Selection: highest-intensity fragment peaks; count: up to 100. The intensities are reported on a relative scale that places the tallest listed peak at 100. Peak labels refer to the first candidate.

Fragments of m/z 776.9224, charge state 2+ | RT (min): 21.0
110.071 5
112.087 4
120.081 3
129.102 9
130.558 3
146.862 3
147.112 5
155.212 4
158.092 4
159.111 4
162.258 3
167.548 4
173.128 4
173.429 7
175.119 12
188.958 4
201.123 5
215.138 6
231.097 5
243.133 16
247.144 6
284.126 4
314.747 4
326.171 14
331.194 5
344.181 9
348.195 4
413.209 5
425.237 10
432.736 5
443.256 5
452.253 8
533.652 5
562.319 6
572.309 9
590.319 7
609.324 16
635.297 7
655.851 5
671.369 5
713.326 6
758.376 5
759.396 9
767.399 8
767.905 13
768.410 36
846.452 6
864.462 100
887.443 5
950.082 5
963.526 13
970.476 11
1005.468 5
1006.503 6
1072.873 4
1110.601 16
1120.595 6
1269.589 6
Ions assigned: 864.462 = y7+, 768.410 = prec-NH3++, 243.133 = b2+, 1110.601 = y9+, 326.171 = b3-H2O+, 767.905 = prec-H2O++, 963.526 = y8+, 425.237 = b4-H2O+, 129.102 = y1-H2O+, 344.181 = b3+, 572.309 = b5-H2O+, 452.253 = internal PPEK, 767.399 = y6+, 590.319 = b5+, 247.144 = internal VF, 846.452 = y7-H2O+, 215.138 = a2+, 432.736 = y7++, 147.112 = y1+, 231.097 = internal ET, 655.851 = y11++, 110.071 = immonium H, 413.209 = y3+, 443.256 = b4+, 671.369 = b6-H2O+, 201.123 = internal TV, 173.128 = internal TV-CO, 120.081 = immonium F
First choice: LETVFVPPEKHEK
Confidence: firm, 99%
Modified residues: none | Elemental formula: C72H113N17O21 | Theoretical neutral mass: 1551.8297 Da | Error: +0.4 ppm | Intensity explained: 66% | Bonds covered: 8 of 12 | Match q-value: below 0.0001 | Species: Homo sapiens | Neutral mass: 1551.830 Da | Order not fixed by the main ion series: L1-E2, P8-K10, H11-E12

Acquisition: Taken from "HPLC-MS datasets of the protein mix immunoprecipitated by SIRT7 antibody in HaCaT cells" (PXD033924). The biological material was derived from Homo sapiens. SIRT7 (or control IgG) co-immunoprecipitation with crosslinked protein A/G magnetic beads; SDS-PAGE, Coomassie staining, in-gel trypsin digestion, ZipTip C18 cleanup; Orbitrap Fusion LC-MS/MS, Proteome Discoverer search. The protein sample was treated with trypsin for digestion. Data were collected with HCD fragmentation on Orbitrap Fusion.